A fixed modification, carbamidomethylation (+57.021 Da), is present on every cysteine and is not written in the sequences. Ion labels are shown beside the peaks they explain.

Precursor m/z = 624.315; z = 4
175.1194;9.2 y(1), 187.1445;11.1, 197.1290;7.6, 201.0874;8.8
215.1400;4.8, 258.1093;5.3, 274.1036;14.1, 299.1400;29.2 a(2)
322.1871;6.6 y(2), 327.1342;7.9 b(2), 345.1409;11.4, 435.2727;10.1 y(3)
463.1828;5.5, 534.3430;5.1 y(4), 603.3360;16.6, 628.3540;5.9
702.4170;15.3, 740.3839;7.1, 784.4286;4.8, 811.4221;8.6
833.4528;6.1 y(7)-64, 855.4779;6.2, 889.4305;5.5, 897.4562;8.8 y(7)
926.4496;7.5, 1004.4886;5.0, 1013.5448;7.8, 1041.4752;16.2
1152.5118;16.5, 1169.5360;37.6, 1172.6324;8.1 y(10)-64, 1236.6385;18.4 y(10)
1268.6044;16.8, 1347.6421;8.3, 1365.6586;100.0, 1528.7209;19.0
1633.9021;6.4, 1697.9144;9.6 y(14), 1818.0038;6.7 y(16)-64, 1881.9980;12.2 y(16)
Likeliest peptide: YYQGTPSPVKHPELTDM(ox)VIFR (prob. 90%)
Chemical formula: C114H172N28O33S
Theoretical neutral mass: 2493.2362 Da
Matched intensity: 27%
Bond coverage: 9 of 20
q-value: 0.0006

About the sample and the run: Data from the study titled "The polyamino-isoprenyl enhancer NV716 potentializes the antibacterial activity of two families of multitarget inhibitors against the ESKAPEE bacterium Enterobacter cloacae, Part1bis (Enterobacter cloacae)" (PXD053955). Organism(s): Enterobacter cloacae. Conditions of this sample: strain: ATCC 23355; material: cell lysate; extract: streptavidin enrichment of click-labelled proteins. For digestion, trypsin was used. Analysis was carried out on Q Exactive Plus. Fragment peaks have been charge-reduced to 1+ wherever their charge could be determined.